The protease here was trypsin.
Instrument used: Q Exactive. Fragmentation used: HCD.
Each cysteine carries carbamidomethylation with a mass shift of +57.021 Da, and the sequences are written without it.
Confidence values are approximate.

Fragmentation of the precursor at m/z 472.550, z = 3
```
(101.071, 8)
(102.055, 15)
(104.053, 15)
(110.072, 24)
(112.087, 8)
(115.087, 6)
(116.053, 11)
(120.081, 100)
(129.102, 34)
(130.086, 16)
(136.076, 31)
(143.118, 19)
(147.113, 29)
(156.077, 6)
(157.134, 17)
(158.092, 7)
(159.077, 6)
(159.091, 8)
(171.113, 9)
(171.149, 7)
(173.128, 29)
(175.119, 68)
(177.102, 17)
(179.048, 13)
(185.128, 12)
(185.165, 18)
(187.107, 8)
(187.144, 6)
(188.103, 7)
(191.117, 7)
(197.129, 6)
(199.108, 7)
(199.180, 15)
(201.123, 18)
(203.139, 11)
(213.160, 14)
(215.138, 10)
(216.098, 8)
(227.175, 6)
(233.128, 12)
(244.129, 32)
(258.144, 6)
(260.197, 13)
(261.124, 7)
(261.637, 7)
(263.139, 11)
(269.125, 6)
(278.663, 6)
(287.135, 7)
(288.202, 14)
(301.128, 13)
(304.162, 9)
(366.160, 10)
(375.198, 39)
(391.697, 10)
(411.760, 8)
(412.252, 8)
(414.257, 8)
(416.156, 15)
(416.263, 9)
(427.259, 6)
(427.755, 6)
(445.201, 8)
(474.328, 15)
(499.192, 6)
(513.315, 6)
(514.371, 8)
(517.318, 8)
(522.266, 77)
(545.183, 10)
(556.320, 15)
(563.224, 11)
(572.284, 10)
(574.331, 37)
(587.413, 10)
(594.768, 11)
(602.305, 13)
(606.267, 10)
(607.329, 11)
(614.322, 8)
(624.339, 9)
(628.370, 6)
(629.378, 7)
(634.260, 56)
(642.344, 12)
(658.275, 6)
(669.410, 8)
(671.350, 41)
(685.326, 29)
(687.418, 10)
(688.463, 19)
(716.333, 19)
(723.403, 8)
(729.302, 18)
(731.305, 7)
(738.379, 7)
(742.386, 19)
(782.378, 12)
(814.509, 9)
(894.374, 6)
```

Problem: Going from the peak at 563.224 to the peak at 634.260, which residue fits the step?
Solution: Between the peaks lies a gap of 71.036, matching alanine (A), for which the residue mass is 71.037.

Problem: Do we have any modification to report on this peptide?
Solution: No, there is none to report.

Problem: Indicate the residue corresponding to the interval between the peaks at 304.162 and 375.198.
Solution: The step is 71.036; alanine (A) has residue mass 71.037 and matches it.

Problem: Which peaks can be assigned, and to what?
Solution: 175.119: y1 +R | 304.162: y2 +E | 375.198: y3 +A | 188.103: y3++ | 522.266: y4 +F | 261.637: y4++ | 685.326: y5 +Y | 782.378: y6 +P | 391.697: y6++ | 301.128: b2 +YH | 416.156: b3 +D | 563.224: b4 +F | 634.260: b5 +A | 366.160: b6++ +P | 894.374: b7 +Y | 158.092: y1-NH3 | 287.135: y2-NH3 | 606.267: a5 | 102.055: immonium E | 110.072: immonium H | 112.087: immonium R-NH3 | 120.081: immonium F | 136.076: immonium Y

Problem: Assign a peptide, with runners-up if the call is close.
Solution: YHDFAPYFAER (firm, 99%)

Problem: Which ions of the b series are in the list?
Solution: b2, b3, b4, b5, b6 and b7.

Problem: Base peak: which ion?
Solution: Ion: immonium F. m/z: 120.081. Corresponds to the immonium ion of phenylalanine.

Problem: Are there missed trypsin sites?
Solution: Missed cleavages: none.